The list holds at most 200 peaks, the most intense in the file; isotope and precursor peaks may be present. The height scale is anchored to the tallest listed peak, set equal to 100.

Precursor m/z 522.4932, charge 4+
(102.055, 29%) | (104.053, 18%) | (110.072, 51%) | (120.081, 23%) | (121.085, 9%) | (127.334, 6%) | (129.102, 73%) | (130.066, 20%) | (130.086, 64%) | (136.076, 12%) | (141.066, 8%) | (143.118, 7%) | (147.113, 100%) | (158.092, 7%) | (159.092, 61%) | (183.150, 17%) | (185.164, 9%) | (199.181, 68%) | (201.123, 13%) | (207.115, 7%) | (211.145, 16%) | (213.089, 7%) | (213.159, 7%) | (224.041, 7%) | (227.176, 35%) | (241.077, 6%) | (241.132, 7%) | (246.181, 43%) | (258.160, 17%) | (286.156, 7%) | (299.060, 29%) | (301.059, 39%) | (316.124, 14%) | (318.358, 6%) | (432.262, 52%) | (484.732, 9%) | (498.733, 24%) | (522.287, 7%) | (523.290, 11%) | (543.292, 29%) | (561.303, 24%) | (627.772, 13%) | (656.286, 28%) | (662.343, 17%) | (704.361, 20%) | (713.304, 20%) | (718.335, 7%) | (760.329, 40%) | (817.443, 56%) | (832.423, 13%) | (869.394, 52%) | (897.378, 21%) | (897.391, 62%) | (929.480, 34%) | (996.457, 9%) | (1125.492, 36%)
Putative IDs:
  MERDLDHVEEGNTEWVK	near certain, 99%
PTMs: none
Error: +0.5 ppm
Share of listed intensity explained: 60%
Cleavages seen: 11 of 16
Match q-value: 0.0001
Protein: DNA topoisomerase 1 (topA, P39814)
Taxon: Bacillus subtilis
Peak annotations: imm(E) at 102.06; imm(M) at 104.05; imm(H) at 110.07; y1-H2O+ at 129.10; y1-NH3+ at 130.09; y1+ at 147.11; imm(W) at 159.09; y2+ at 246.18; int. WV-CO at 258.16; int. WV at 286.16; y3+ at 432.26; b8++ at 498.73; y4-H2O+ at 543.29; y4+ at 561.30; b10++ at 627.77; b11++ at 656.29; b12++ at 713.30; b6+ at 760.33; a7+ at 869.39; b7+ at 897.39; b8+ at 996.46; b9+ at 1125.49

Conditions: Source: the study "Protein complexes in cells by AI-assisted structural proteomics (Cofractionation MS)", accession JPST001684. The sample was prepared from Bacillus subtilis subsp. subtilis str. 168. Conditions of this sample: strain: 168. For digestion, trypsin was used. For these measurements the instrument was Q Exactive.